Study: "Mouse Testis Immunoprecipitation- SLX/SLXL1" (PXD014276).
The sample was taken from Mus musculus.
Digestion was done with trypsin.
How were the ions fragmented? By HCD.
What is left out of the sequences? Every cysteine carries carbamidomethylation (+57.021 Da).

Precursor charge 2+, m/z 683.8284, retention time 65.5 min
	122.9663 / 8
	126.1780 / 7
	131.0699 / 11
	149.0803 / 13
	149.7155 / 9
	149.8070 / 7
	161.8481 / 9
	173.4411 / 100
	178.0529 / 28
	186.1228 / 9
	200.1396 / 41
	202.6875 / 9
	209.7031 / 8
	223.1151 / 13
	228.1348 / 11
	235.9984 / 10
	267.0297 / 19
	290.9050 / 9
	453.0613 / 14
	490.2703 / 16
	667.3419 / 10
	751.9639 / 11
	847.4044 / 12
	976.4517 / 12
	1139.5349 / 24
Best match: NIYEEVETNQK, probable
PTMs: none
Calculated mass: 1365.6412 Da
Precursor mass error: +0.7 ppm
Matched intensity: 27%
Measured neutral mass: 1365.642 Da
Fragment assignments:
	122.9663 / 8 <unknown>
	126.1780 / 7 <unknown>
	131.0699 / 11 <unknown>
	149.0803 / 13 <unknown>
	149.7155 / 9 <unknown>
	149.8070 / 7 <unknown>
	161.8481 / 9 <unknown>
	173.4411 / 100 <unknown>
	178.0529 / 28 <unknown>
	186.1228 / 9 <unknown>
	200.1396 / 41 <a2>
	202.6875 / 9 <unknown>
	209.7031 / 8 <unknown>
	223.1151 / 13 <unknown>
	228.1348 / 11 <b2>
	235.9984 / 10 <unknown>
	267.0297 / 19 <unknown>
	290.9050 / 9 <unknown>
	453.0613 / 14 <unknown>
	490.2703 / 16 <y4>
	667.3419 / 10 <unknown>
	751.9639 / 11 <unknown>
	847.4044 / 12 <y7>
	976.4517 / 12 <y8>
	1139.5349 / 24 <y9>